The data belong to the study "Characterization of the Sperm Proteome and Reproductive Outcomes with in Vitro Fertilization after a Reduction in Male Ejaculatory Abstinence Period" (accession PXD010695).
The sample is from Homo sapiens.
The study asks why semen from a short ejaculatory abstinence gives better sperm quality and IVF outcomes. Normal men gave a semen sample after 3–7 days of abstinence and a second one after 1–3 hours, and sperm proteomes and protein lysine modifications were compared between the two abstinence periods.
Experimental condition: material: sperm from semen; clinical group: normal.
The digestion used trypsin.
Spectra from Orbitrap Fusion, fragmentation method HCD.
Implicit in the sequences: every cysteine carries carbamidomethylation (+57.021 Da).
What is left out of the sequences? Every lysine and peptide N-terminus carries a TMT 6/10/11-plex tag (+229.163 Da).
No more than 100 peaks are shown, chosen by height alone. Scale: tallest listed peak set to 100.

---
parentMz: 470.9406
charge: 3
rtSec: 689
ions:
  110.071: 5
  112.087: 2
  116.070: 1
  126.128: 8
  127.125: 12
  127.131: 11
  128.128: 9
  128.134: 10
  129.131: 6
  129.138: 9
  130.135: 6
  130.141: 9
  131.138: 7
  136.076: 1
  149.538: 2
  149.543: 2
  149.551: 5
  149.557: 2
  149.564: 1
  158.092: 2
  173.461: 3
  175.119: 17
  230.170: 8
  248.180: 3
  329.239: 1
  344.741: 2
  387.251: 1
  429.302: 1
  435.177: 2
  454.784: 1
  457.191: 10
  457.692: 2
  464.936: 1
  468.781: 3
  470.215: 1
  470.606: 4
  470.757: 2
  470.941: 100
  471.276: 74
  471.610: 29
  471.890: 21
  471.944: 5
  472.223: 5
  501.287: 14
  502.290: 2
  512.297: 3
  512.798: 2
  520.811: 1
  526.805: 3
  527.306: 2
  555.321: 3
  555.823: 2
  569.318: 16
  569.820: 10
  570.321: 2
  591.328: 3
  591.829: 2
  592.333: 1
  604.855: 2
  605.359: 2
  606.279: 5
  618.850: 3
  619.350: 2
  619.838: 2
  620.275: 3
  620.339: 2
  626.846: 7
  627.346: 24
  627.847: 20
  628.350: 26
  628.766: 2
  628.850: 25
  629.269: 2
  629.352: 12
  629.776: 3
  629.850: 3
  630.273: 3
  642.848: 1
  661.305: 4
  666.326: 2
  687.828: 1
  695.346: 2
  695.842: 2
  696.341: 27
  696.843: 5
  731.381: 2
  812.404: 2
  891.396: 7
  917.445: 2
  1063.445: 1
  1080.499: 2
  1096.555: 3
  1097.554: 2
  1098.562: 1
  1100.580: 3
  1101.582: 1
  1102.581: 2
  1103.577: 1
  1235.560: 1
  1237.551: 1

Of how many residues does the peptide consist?
It contains 8 residues.

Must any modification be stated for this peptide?
Negative.

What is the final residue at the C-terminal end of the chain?
Arginine, symbol R.

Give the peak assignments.
- y1, 175.12
- y6, 695.35
- y7^2, 526.81
- b3^2, 387.25
- b4^2, 468.78
- b5^2, 512.30
- b6^2, 569.32
- b7^2, 618.85
- y1-17, 158.09
- precursor-18^3, 464.94
- precursor^3, 470.94
- Imm-R-17, 112.09
- Imm-Y, 136.08
- whole tag, 230.17
- reporter ion, 126.13
- reporter ion, 127.13
- reporter ion, 127.13
- reporter ion, 128.13
- reporter ion, 128.13
- reporter ion, 129.13
- reporter ion, 129.14
- reporter ion, 130.14
- reporter ion, 130.14
- reporter ion, 131.14
- precursor^3 iso1, 471.28
- precursor^3 iso2, 471.61
- precursor^3 iso3, 471.94
- b5^2 iso1, 512.80
- y7^2 iso1, 527.31
- b6^2 iso1, 569.82
- b6^2 iso2, 570.32
- b7^2 iso1, 619.35

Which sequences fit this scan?
EKGYSNVR [99%]

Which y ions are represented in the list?
y1, y6 and y7.

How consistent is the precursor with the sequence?
Error -2.3 ppm vs. calculated m/z 470.9417.